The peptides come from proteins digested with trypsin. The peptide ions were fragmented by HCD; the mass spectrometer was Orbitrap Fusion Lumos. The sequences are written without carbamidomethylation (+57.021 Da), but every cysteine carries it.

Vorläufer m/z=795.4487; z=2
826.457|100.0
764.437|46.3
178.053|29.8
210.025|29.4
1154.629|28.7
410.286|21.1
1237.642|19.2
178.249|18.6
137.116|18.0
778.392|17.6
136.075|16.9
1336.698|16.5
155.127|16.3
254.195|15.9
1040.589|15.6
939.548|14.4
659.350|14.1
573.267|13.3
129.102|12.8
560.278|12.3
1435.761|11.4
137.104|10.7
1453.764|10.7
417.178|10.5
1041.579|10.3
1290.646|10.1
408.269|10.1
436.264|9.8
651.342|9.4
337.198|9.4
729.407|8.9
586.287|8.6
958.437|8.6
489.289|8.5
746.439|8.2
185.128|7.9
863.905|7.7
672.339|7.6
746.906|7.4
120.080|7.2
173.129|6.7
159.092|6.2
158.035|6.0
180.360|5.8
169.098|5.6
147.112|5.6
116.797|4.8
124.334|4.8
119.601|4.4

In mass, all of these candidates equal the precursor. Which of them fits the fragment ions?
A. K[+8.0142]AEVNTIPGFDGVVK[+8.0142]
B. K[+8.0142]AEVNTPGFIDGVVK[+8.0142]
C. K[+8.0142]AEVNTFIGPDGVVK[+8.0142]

K[+8.0142]AEVNTIPGFDGVVK[+8.0142], listed as A. Matched fragment ions of the b and y series: 15 for A, 12 for B and 12 for C.

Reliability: near certain
Fragment annotation: 120.080 (immonium F), 137.116 (y1-H2O), 155.127 (y1), 254.195 (y2), 337.198 (b3), 408.269 (a4), 410.286 (y4), 417.178 (int PGFD), 436.264 (b4), 573.267 (int PGFDGV), 729.407 (y7), 746.439 (b7-H2O), 764.437 (b7), 826.457 (y8), 939.548 (y9), 1040.589 (y10), 1154.629 (y11), 1237.642 (b12), 1336.698 (b13), 1435.761 (b14), 1453.764 (y14)